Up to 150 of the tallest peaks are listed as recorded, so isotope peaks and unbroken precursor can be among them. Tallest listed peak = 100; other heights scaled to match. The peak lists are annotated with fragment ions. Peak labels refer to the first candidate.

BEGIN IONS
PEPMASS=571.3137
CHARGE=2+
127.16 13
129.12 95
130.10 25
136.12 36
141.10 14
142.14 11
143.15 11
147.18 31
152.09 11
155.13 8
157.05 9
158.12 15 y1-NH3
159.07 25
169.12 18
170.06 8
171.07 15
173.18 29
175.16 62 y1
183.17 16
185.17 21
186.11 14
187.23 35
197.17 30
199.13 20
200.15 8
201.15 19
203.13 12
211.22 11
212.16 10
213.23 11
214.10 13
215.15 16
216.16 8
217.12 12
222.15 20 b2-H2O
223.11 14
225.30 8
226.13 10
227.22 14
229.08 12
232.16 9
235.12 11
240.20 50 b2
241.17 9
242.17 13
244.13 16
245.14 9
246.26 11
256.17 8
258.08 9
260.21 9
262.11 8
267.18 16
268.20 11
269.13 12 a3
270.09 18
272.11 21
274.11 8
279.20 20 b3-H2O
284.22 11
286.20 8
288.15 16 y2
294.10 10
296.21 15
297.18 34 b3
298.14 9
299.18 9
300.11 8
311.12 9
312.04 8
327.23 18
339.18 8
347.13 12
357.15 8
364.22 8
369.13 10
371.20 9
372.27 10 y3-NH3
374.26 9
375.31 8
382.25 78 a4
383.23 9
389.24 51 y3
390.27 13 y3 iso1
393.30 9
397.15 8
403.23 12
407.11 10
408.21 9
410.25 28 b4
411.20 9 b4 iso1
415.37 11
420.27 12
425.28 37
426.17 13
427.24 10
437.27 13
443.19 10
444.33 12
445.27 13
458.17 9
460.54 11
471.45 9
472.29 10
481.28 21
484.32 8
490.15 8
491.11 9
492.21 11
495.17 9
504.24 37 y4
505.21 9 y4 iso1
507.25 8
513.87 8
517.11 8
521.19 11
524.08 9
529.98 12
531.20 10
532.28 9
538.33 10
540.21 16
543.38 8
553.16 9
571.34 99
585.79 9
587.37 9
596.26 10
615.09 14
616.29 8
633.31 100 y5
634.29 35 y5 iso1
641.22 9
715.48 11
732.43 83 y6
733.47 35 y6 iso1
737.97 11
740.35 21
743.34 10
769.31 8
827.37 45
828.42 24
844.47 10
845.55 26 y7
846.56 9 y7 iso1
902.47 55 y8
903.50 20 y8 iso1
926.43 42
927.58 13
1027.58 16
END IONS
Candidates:
- (-nh3)-QKGLVEDTLR (confidence 99%)
Molecular formula: C49H84N14O17
Calculated mass: 1140.6139 Da
Precursor error: -0.9 ppm
Matched intensity: 31%
Precursor neutral mass: 1140.613 Da
Order taken from the database: Q1-K2

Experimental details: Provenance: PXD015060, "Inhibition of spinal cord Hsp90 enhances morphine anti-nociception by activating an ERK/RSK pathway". Taxonomy: Mus musculus. Sample details: material: spinal cord lysate; extract: SDS-PAGE gel slice, in-gel trypsin digest. Acquisition was done on Orbitrap Fusion Lumos. Fragment masses are of low resolution, good to about 0.5 m/z.